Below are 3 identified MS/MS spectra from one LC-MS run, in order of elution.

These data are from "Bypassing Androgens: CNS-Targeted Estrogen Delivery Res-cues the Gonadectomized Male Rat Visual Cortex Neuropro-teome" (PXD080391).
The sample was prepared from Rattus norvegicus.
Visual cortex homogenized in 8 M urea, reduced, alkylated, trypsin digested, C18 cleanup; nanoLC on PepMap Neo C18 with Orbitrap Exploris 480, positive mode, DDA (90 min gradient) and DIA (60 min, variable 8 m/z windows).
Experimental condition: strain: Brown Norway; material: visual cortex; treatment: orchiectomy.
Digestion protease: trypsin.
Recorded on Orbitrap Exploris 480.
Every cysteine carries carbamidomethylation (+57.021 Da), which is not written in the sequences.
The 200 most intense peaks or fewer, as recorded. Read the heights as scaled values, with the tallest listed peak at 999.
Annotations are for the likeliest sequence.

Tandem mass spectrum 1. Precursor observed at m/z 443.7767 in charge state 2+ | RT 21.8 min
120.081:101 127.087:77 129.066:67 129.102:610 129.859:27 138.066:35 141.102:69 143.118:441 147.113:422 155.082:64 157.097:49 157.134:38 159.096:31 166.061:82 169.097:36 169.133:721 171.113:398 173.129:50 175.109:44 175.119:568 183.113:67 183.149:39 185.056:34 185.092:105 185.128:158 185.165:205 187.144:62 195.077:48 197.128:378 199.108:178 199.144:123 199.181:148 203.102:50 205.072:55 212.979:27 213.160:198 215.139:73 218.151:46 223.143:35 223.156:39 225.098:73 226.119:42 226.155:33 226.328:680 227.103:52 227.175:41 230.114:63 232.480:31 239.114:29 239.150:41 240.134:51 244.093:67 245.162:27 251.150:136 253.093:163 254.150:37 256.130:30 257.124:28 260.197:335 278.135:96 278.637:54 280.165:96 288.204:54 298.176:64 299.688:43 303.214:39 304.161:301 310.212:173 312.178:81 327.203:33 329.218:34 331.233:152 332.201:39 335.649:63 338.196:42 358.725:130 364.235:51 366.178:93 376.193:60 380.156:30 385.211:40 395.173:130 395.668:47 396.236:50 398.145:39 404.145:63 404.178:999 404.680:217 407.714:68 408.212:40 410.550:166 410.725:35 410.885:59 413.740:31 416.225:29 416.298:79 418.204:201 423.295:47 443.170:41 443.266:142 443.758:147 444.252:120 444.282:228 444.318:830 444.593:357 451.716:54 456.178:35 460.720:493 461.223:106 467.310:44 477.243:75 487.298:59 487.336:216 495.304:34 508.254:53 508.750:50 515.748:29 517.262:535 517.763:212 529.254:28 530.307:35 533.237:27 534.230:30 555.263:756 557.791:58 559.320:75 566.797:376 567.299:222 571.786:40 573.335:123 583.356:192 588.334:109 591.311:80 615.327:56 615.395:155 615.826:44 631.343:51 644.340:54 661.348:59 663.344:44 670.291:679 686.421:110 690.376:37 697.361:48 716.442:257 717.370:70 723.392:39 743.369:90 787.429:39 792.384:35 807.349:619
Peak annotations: 147.113 (y1), 303.214 (y2), 416.298 (y3), 487.336 (y4), 615.395 (y5), 716.442 (y6), 358.725 (y6²⁺), 171.113 (b2), 129.102 (y1-H2O), 299.688 (y5-NH3²⁺), 254.150 (b3-H2O), 143.118 (a2)
Candidates:
- GLTQALRK: 0.90
Modified residues: none
From protein: RIKEN cDNA D430041D05 gene like (G2, A0A8I6GJS5)
Species: Rattus norvegicus
Precursor neutral mass: 885.539 Da
Probable second peptide in the scan: LPSHTESVTSNR/3 at m/z 443.23, with 175.119 (y1), 298.176 (b3), 376.193 (y3), 477.243 (y4), 663.344 (y6), 792.384 (y7)

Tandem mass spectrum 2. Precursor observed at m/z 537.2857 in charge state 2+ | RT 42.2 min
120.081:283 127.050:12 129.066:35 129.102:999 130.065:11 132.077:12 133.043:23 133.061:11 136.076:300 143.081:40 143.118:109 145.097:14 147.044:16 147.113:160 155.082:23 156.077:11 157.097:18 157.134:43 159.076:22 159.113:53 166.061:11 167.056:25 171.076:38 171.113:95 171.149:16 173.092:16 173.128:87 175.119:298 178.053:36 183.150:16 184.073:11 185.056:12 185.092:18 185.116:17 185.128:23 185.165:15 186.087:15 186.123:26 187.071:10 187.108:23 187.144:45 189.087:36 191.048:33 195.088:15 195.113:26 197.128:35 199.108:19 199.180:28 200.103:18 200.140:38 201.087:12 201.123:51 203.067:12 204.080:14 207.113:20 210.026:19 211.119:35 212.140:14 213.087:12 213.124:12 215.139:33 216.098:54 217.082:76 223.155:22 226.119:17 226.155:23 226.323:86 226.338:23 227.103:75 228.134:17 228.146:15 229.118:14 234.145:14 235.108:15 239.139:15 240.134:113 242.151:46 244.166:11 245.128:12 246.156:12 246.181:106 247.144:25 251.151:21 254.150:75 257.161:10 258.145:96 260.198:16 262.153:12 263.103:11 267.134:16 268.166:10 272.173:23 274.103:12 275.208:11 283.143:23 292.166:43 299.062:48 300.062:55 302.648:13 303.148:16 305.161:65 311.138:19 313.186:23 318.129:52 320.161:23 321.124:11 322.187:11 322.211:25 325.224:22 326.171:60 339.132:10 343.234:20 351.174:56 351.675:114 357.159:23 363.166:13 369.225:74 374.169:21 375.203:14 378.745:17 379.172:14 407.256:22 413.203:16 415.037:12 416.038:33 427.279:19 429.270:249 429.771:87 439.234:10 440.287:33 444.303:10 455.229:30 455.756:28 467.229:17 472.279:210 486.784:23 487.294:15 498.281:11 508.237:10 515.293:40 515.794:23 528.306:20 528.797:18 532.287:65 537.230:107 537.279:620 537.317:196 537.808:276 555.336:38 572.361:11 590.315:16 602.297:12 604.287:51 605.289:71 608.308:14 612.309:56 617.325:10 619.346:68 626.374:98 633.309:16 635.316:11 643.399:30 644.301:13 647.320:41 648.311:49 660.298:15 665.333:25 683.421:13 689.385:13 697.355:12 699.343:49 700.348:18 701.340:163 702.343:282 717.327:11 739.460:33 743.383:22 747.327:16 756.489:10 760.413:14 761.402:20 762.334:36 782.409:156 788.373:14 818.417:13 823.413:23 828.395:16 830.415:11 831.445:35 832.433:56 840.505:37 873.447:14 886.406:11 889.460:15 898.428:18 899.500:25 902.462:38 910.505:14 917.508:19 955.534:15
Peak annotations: 147.113 (y1), 246.181 (y2), 472.279 (y4), 619.346 (y5), 782.409 (y6), 910.505 (y7), 455.756 (y7²⁺), 292.166 (b2), 455.229 (b3), 602.297 (b4), 828.395 (b6), 129.102 (y1-H2O), 326.171 (internal PEV), 374.169 (internal FPE), 439.234 (internal KYF), 120.081 (Imm-F), 136.076 (Imm-Y)
Candidates:
- YKYFPEVK: 0.99
Modified residues: none
From protein: Glutamate decarboxylase 1 (Gad1, P18088)
Species: Rattus norvegicus
Precursor neutral mass: 1072.557 Da

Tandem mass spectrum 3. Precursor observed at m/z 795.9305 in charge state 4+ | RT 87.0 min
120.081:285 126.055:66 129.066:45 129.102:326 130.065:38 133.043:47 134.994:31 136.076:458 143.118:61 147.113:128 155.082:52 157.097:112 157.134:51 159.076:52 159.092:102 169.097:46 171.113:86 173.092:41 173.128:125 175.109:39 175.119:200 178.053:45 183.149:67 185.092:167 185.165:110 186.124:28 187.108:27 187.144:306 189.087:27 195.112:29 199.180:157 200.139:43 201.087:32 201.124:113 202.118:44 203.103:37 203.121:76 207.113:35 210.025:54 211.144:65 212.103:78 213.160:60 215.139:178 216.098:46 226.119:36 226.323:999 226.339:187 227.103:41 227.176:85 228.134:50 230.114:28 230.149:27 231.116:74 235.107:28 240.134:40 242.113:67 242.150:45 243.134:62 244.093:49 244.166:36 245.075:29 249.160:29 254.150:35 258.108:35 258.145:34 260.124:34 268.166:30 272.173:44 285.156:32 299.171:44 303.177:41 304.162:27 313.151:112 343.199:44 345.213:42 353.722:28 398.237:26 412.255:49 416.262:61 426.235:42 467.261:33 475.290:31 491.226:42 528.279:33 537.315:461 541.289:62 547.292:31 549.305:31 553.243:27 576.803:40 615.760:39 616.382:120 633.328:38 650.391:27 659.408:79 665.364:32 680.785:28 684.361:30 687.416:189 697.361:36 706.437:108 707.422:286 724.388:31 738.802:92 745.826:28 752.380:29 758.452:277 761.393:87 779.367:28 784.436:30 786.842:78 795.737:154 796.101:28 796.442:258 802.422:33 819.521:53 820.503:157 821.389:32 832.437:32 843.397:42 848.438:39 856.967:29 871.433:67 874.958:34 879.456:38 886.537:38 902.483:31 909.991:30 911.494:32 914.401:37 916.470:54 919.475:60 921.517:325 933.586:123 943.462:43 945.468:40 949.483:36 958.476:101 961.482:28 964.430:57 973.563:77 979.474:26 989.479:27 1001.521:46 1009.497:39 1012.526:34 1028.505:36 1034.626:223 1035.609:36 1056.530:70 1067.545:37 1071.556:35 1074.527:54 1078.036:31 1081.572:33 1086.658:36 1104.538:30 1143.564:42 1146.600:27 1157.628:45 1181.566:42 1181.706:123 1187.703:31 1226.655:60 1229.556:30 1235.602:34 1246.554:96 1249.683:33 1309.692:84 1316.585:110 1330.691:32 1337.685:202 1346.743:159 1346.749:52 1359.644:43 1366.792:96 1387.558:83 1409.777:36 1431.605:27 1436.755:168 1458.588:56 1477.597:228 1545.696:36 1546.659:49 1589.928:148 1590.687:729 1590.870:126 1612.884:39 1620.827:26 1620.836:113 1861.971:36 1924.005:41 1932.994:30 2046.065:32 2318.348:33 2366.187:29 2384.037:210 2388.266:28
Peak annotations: 175.119 (y1), 303.177 (y2), 416.262 (y3), 616.382 (y5), 687.416 (y6), 758.452 (y7), 921.517 (y8), 1249.683 (y11), 1346.743 (y12), 215.139 (b2), 665.364 (y12-NH3²⁺), 1612.884 (y15-H2O), 1001.521 (b20-NH3²⁺), 187.144 (a2), 136.076 (Imm-Y)
Candidates:
- TLPSPPPEEAHLPLAGQVPSQLYAASLLQR: 0.90
Modified residues: none
From protein: Protein bassoon (Bsn, O88778)
Species: Rattus norvegicus
Precursor neutral mass: 3179.693 Da